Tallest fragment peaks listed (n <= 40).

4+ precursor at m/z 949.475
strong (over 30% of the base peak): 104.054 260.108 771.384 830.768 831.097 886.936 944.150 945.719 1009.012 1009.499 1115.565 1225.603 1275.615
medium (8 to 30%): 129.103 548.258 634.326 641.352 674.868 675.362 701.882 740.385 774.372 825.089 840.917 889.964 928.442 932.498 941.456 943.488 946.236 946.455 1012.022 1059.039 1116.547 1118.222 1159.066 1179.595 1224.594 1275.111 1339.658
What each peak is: 634.326 -> y6 | 771.384 -> y7 | 1225.603 -> y12 | 1339.658 -> y13 | 774.372 -> y15^2 | 886.936 -> y17^2 | 943.488 -> y18^2 | 1009.012 -> y19^2 | 1115.565 -> y21^2 | 1159.066 -> y22^2 | 1224.594 -> y23^2 | 1275.111 -> y24^2 | 1009.499 -> y28^3 | 260.108 -> b2 | 641.352 -> b6 | 932.498 -> b8 | 889.964 -> b16^2 | 1012.022 -> b18^2 | 129.103 -> y1-H2O | 946.455 -> b17-H2O^2 | 548.258 -> int(PQHAN) | 104.054 -> immonium M | 1275.615 -> y24^2 13C
Peptide call: MQGKPVKYSQVTMSNVMLPQHANPSGNVHGGEIMK [good, 90%]
Mods: none
Theoretical neutral mass: 3793.8525 Da
Explained intensity: 63%
Backbone bonds with an ion: 16 of 34
Source protein: Acyl-CoA hydrolase (DEACI_0894, A0A8S0WEL1)
Protein positions: 1-35
Species: Acididesulfobacillus acetoxydans
Precursor neutral mass: 3793.871 Da

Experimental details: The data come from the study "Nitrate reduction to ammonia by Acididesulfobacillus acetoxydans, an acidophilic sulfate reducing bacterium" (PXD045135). Sample from Acididesulfobacillus acetoxydans. For digestion, trypsin was used. These are HCD spectra acquired on Orbitrap Exploris 480.